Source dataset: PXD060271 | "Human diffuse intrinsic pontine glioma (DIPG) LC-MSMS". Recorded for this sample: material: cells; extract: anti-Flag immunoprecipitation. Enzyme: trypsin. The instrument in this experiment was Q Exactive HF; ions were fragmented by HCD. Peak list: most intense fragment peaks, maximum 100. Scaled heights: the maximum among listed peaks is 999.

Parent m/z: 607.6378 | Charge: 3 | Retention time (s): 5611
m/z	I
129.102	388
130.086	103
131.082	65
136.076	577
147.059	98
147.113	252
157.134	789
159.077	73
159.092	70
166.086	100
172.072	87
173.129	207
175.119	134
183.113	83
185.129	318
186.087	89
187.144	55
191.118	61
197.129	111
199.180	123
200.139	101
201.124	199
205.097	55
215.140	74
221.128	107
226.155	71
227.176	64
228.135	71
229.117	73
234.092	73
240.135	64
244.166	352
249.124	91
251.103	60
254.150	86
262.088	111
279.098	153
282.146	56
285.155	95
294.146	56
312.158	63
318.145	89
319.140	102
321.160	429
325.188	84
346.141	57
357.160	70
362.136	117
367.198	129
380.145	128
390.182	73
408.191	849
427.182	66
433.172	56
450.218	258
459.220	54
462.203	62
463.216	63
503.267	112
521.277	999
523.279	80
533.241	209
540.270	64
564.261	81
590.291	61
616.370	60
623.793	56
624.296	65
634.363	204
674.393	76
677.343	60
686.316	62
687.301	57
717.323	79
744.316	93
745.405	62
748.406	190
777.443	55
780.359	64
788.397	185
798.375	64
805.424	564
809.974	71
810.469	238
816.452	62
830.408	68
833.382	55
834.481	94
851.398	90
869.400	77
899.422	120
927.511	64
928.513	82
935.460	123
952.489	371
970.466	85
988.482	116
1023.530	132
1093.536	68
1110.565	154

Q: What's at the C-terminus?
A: Lysine, written K.

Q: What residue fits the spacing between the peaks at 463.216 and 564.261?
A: The two peaks differ by 101.045; this matches threonine (T), residue mass 101.048.

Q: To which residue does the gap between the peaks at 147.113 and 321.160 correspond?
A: It works out to 174.047, which fits cysteine (C) with propionamide (residue mass 174.046).

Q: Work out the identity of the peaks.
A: [(147.113, "y_1 +K"), (321.160, "y_2 +C(pam)"), (408.191, "y_3 +S"), (521.277, "y_4 +L"), (634.363, "y_5 +I"), (748.406, "y_6 +N"), (805.424, "y_7 +G"), (952.489, "y_8 +F"), (1023.530, "y_9 +A"), (1110.565, "y_10 +S"), (185.129, "b_2 +AL"), (463.216, "b_4 +YD"), (564.261, "b_5 +T"), (798.375, "b_7 +FS"), (869.400, "b_8 +A"), (129.102, "y_1-H2O"), (130.086, "y_1-NH3"), (390.182, "y_3-H2O"), (503.267, "y_4-H2O"), (788.397, "y_7-NH3"), (935.460, "y_8-NH3"), (1093.536, "y_10-NH3"), (780.359, "b_7-H2O"), (851.398, "b_8-H2O"), (157.134, "a_2"), (131.082, "int. SA-CO"), (159.077, "int. SA"), (172.072, "int. GN"), (173.129, "int. LS-CO"), (183.113, "int. LS-H2O"), (199.180, "int. IL-CO"), (200.139, "int. NI-CO"), (201.124, "int. LS"), (205.097, "int. FG"), (221.128, "int. TF-CO"), (227.176, "int. IL"), (228.135, "int. NI"), (234.092, "int. SC(pam)-CO"), (249.124, "int. TF"), (251.103, "int. YD-CO"), (262.088, "int. SC(pam)"), (279.098, "int. YD"), (285.155, "int. GNI"), (319.140, "int. FGN"), (362.136, "int. YDT-H2O"), (380.145, "int. YDT"), (136.076, "Imm-Y")]

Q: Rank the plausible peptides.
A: ALYDTFSAFGNILSC(pam)K (0.90)

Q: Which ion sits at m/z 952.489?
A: Ion: y_8. m/z: 952.489. Corresponds to the last 8 residues (FGNILSCK), charge 1+.

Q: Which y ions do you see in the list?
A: y1, y2, y3, y4, y5, y6, y7, y8, y9 and y10.

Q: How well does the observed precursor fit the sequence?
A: The computed m/z is 607.6344; the error is therefore +5.5 ppm.

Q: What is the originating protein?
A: Polyadenylate-binding protein 1 (PABPC1, P11940), residues 114 to 129; it is shared, with other genes numbering 1.